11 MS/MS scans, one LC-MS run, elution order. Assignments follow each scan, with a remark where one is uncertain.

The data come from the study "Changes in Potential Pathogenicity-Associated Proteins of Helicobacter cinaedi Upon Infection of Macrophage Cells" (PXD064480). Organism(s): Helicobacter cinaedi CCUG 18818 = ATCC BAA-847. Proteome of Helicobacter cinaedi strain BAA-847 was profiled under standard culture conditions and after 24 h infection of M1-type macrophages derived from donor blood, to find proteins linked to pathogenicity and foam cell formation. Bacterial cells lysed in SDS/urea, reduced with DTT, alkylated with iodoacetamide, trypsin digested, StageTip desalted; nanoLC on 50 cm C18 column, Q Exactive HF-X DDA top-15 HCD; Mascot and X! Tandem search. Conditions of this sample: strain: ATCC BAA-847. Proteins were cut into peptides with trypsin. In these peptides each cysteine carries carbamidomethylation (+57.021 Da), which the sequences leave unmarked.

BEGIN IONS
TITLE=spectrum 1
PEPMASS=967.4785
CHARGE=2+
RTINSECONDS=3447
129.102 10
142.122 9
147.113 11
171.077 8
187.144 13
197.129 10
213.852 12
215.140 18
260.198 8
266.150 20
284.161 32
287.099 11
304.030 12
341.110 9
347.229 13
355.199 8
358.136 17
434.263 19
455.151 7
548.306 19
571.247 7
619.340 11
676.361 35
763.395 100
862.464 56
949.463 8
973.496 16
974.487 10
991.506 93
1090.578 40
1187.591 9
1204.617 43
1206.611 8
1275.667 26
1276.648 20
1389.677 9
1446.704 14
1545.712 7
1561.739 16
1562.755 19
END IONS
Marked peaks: 147.11 (y1 +K), 260.20 (y2 +L), 347.23 (y3 +S), 434.26 (y4 +S), 548.31 (y5 +N), 619.34 (y6 +A), 676.36 (y7 +G), 763.40 (y8 +S), 862.46 (y9 +V), 991.51 (y10 +E), 1090.58 (y11 +V), 1204.62 (y12 +N), 1275.67 (y13 +A), 1389.68 (y14 +N), 1446.70 (y15 +G), 1561.74 (y16 +N[Deamidated]), 215.14 (b2 +LT), 129.10 (y1-H2O), 973.50 (y10-H2O), 974.49 (y10-NH3), 1187.59 (y12-NH3), 197.13 (b2-H2O), 284.16 (b3-H2O), 355.20 (b4-H2O), 187.14 (a2), 287.10 (internal N[Deamidated]GN), 358.14 (internal AN[Deamidated]GN), 1562.76 (y16 isotope)
Hits:
- LTSAN[Deamidated]GNANVEVSGANSSLK	90%
Matched intensity: 84%

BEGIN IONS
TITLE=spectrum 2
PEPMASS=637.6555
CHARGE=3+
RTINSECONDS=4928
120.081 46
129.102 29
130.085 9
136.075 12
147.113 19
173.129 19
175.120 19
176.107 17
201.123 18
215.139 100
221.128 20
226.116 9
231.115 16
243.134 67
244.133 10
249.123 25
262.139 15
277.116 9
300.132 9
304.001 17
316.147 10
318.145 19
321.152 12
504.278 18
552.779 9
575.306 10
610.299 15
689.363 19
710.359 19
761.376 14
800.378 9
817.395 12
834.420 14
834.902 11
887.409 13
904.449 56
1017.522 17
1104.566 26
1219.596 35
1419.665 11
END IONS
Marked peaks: 147.11 (y1 +K), 262.14 (y2 +D), 504.28 (y4 +NK), 575.31 (y5 +A), 689.36 (y6 +N), 904.45 (y8 +SQ), 1017.52 (y9 +L), 1104.57 (y10 +S), 552.78 (y10 2+), 1219.60 (y11 +D), 610.30 (y11 2+), 710.36 (y13 2+ +SL), 834.42 (y15 2+ +FT), 243.13 (b2 +IE), 129.10 (y1-H2O), 130.09 (y1-NH3), 244.13 (y2-H2O), 215.14 (a2), 173.13 (internal SL-CO), 201.12 (internal SL), 221.13 (internal FT-CO), 231.12 (internal FT-H2O), 249.12 (internal FT), 300.13 (internal NAN), 120.08 (F immonium)
Hits:
- IEFTSLDSLSQNANKDK at M+1	99%
Matched intensity: 77%
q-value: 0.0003

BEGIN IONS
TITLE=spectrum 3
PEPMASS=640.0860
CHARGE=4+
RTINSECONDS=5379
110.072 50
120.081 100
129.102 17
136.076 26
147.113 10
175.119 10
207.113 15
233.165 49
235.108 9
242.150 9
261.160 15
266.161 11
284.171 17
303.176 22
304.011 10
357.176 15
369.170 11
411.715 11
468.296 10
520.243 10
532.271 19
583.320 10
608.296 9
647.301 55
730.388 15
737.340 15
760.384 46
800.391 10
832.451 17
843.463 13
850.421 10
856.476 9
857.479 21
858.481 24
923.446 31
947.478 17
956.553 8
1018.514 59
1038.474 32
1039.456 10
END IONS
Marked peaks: 147.11 (y1 +K), 284.17 (y2 +H), 468.30 (y4 +LA), 583.32 (y5 +D), 730.39 (y6 +F), 843.46 (y7 +L), 956.55 (y8 +I), 235.11 (b2 +FS), 608.30 (b5 +VHH), 737.34 (b6 +E), 369.17 (b6 2+), 850.42 (b7 +I), 800.39 (b13 2+), 129.10 (y1-H2O), 266.16 (y2-H2O), 207.11 (a2), 357.18 (internal IDQ), 110.07 (H immonium), 120.08 (F immonium)
Hits:
- FSVHHEIIDQQHQILFDLAHK at M+2	99%
Matched intensity: 41%
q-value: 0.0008

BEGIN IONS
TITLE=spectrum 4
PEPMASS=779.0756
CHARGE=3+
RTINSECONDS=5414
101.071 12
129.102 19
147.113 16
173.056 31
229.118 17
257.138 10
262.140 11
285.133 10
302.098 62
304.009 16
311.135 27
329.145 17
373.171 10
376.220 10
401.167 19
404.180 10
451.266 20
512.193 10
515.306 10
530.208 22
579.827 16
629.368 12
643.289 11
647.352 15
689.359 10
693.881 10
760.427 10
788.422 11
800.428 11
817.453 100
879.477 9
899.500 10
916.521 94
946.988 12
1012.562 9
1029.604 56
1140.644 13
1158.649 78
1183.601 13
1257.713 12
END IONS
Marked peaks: 147.11 (y1 +K), 329.15 (b3 +EAQ), 129.10 (y1-H2O), 311.14 (b3-H2O), 101.07 (Q immonium)
Hits:
- EAQLATGINITDKDSLIQAGM[Oxidation]K at M+2	30%

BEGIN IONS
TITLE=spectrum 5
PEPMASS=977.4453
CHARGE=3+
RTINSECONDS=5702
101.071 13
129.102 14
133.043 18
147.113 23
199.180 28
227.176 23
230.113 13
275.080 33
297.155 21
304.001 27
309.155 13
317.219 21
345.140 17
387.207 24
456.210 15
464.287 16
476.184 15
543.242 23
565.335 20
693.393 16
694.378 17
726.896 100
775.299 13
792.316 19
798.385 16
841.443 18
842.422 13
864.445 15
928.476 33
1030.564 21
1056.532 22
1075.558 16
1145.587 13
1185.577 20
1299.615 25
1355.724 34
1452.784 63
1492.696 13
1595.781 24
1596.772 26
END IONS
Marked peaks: 147.11 (y1 +K), 317.22 (y3 +GL), 464.29 (y4 +F), 565.34 (y5 +T), 694.38 (y6 +E), 841.44 (y7 +F), 928.48 (y8 +S), 1056.53 (y9 +Q), 1185.58 (y10 +E), 1299.62 (y11 +N), 1595.78 (y14 +PAQ), 798.39 (y14 2+), 476.18 (b4), 792.32 (b7 +SQT), 129.10 (y1-H2O), 775.30 (b7-NH3), 297.16 (internal PAQ), 345.14 (internal TQD), 456.21 (internal PTQE), 543.24 (internal PTQES), 101.07 (Q immonium), 1596.77 (y14 isotope)
Hits:
- MTQDSQTPTQESPAQNEQSFETFGLK at M+1	99%
Matched intensity: 47%
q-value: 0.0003

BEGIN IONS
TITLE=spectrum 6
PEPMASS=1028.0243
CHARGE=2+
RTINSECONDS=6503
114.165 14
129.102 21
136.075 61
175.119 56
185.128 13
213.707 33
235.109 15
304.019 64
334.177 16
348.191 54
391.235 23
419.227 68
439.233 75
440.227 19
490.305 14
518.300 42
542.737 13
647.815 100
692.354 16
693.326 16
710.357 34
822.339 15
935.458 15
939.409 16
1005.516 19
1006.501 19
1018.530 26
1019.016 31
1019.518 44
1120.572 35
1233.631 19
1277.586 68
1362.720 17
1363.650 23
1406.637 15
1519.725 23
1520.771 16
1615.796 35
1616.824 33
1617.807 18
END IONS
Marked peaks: 175.12 (y1 +R), 439.23 (y3 +TY), 710.36 (y5 +RD), 542.74 (y8 2+ +QMD), 647.82 (y10 2+ +PL), 935.46 (y15 2+), 185.13 (b2 +AL), 348.19 (b3 +Y), 419.23 (b4 +A), 518.30 (b5 +V), 1615.80 (b14), 692.35 (y5-H2O), 693.33 (y5-NH3), 939.41 (y7-NH3), 1277.59 (y10-NH3), 1406.64 (y11-NH3), 1519.73 (y12-NH3), 1617.81 (y13-H2O), 391.24 (a4), 1018.53 (precursor-H2O 2+), 1019.02 (precursor-NH3 2+), 235.11 (internal YA), 334.18 (internal YAV), 136.08 (Y immonium), 1019.52 (precursor-NH3 2+ isotope)
Hits:
- ALYAVLEPLQMDRDTYR at M+1	99%
Matched intensity: 71%
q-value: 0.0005

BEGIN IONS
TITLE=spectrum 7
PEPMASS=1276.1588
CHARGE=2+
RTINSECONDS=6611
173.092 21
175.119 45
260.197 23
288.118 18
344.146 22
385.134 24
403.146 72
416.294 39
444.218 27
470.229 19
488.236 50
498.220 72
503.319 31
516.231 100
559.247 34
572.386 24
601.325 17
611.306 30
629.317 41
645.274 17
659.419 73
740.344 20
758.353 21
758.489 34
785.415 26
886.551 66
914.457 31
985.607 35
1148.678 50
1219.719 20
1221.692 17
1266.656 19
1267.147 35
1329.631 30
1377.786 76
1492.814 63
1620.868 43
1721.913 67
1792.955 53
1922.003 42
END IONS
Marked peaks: 175.12 (y1 +R), 416.29 (y3 +LK), 572.39 (y5 +GV), 659.42 (y6 +S), 758.49 (y7 +V), 886.55 (y8 +Q), 985.61 (y9 +V), 1148.68 (y10 +Y), 1219.72 (y11 +A), 1377.79 (y13 +TG), 1492.81 (y14 +D), 1620.87 (y15 +Q), 1721.91 (y16 +T), 1792.96 (y17 +A), 1922.00 (y18 +E), 173.09 (b2 +TA), 288.12 (b3 +D), 403.15 (b4 +D), 516.23 (b5 +L), 629.32 (b6 +I), 758.35 (b7 +E), 385.13 (b4-H2O), 498.22 (b5-H2O), 611.31 (b6-H2O), 740.34 (b7-H2O), 488.24 (a5), 1266.66 (precursor-H2O 2+), 1267.15 (precursor-NH3 2+), 344.15 (internal DDL)
Hits:
- TADDLIEATQDTGAYVQVSGVLKR at M+1	99%
Matched intensity: 82%
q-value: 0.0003

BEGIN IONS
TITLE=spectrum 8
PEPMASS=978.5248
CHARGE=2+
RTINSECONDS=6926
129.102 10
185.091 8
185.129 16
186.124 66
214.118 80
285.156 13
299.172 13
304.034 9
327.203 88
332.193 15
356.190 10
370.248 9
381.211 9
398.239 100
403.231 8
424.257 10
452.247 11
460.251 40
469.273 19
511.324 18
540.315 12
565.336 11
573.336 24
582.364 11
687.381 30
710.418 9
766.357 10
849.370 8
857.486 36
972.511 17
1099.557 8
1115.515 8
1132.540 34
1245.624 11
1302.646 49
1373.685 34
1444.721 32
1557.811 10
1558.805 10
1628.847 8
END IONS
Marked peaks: 332.19 (y3 +NAK), 403.23 (y4 +A), 460.25 (y5 +G), 573.34 (y6 +L), 687.38 (y7 +N), 857.49 (y9 +GL), 972.51 (y10 +D), 1132.54 (y11 +C), 1245.62 (y12 +I), 1302.65 (y13 +G), 1373.69 (y14 +A), 1444.72 (y15 +A), 1557.81 (y16 +I), 1628.85 (y17 +A), 214.12 (b2 +NV), 327.20 (b3 +I), 398.24 (b4 +A), 511.32 (b5 +I), 582.36 (b6 +A), 710.42 (b8 +AG), 129.10 (y1-H2O), 1115.52 (y11-NH3), 381.21 (b4-NH3), 565.34 (b6-NH3), 186.12 (a2), 370.25 (a4), 185.13 (internal IA), 285.16 (internal GLN), 356.19 (internal NLGA), 1558.81 (y16 isotope)
Hits:
- NVIAIAAGICDGLNLGANAK at M+1	99%
Matched intensity: 88%
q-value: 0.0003

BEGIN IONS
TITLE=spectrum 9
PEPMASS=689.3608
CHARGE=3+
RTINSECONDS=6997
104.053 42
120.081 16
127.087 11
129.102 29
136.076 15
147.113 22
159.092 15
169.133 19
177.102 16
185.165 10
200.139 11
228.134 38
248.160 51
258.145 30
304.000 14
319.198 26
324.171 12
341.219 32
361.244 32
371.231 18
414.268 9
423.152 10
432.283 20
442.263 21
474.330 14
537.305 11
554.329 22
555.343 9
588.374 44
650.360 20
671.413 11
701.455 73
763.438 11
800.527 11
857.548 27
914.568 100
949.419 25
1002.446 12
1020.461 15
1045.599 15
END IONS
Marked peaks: 147.11 (y1 +K), 248.16 (y2 +T), 361.24 (y3 +I), 474.33 (y4 +I), 588.37 (y5 +N), 701.46 (y6 +I), 800.53 (y7 +V), 857.55 (y8 +G), 914.57 (y9 +G), 1045.60 (y10 +M), 949.42 (b10), 1020.46 (b11 +A), 129.10 (y1-H2O), 1002.45 (b11-H2O), 127.09 (a2), 200.14 (internal IN-CO), 228.13 (internal IN), 341.22 (internal INI), 423.15 (internal YGSD), 442.26 (internal NIIT), 104.05 (M immonium), 136.08 (Y immonium)
Hits:
- GPASTIYGSDAMGGVINIITK at M+1	99%
Matched intensity: 69%
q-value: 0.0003

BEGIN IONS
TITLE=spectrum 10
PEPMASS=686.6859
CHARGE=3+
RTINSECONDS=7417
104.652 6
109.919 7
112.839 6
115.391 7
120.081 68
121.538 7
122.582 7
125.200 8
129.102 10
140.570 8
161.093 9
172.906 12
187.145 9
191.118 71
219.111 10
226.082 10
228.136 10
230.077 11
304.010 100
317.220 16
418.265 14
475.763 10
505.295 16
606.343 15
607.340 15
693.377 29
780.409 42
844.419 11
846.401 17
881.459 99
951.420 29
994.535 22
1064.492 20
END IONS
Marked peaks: 317.22 (y3 +AVK), 418.27 (y4 +T), 505.30 (y5 +S), 606.34 (y6 +T), 693.38 (y7 +S), 780.41 (y8 +S), 881.46 (y9 +T), 994.54 (y10 +L), 219.11 (b2 +AF), 951.42 (b9), 1064.49 (b10 +L), 129.10 (y1-H2O), 191.12 (a2), 228.14 (internal NL), 230.08 (internal N[Deamidated]GG), 120.08 (F immonium)
Hits:
- AFN[Deamidated]GGFLENLLTSSTSTAVK	75%
- AFNGGFLEN[Deamidated]LLTSSTSTAVK	15%

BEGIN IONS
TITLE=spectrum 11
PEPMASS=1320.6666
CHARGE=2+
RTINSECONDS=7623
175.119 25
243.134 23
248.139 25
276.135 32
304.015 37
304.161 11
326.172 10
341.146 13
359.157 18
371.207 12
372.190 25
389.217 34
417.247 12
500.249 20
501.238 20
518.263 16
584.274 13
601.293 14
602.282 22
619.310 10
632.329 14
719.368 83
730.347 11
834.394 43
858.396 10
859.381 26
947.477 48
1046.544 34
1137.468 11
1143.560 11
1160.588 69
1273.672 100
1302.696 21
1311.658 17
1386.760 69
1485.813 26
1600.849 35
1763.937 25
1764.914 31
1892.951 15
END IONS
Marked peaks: 175.12 (y1 +R), 304.16 (y2 +E), 417.25 (y3 +L), 632.33 (y5 +TN), 719.37 (y6 +S), 834.39 (y7 +D), 947.48 (y8 +L), 1046.54 (y9 +V), 1160.59 (y10 +N), 1273.67 (y11 +L), 1386.76 (y12 +I), 1485.81 (y13 +V), 1600.85 (y14 +D), 1763.94 (y15 +Y), 1892.95 (y16 +E), 276.14 (b2 +QF), 389.22 (b3 +L), 518.26 (b4 +E), 619.31 (b5 +T), 1143.56 (y10-NH3), 371.21 (b3-H2O), 372.19 (b3-NH3), 500.25 (b4-H2O), 501.24 (b4-NH3), 601.29 (b5-H2O), 602.28 (b5-NH3), 730.35 (b6-NH3), 858.40 (b7-H2O), 859.38 (b7-NH3), 1137.47 (b9-NH3), 248.14 (a2), 1311.66 (precursor-NH3 2+), 243.13 (internal LE), 341.15 (internal ETQ-H2O), 359.16 (internal ETQ)
Hits:
- QFLETQEYDVILNVLDSTNLER at M+1	99%
Matched intensity: 90%
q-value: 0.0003